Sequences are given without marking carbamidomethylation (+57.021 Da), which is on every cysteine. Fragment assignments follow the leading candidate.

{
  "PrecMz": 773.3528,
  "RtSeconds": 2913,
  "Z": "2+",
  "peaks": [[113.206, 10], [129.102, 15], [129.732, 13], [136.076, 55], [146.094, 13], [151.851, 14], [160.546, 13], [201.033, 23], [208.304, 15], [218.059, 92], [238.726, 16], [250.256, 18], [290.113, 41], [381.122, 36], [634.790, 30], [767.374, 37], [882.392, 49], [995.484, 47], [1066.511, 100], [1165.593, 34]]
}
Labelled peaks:
mz,ion
767.374,y(6)
882.392,y(7)
995.484,y(8)
1066.511,y(9)
1165.593,y(10)
218.059,b(2)
381.122,b(3)
136.076,immonium Y
Proposed peptides:
1. GCYVALDQEAYTR (confidence 0.99)
Mods: only the fixed ones; Chemical formula: C66H100N18O23S; Backbone bonds with an ion: 6 of 12; Source protein: Long-chain fatty acid transport protein 4 (Slc27a4, Q91VE0); Location: 623-635; Protein's organism: Mus musculus; Measured neutral mass: 1544.691 Da

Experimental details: This sample is of Mus musculus origin. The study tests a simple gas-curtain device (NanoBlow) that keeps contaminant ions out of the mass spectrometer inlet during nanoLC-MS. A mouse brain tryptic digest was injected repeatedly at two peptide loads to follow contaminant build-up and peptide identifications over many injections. Sample conditions: material: brain tryptic digest; dose: 100 ng peptide injected. The protease here was trypsin. Peptides were fragmented with HCD and the spectra were recorded on Q Exactive.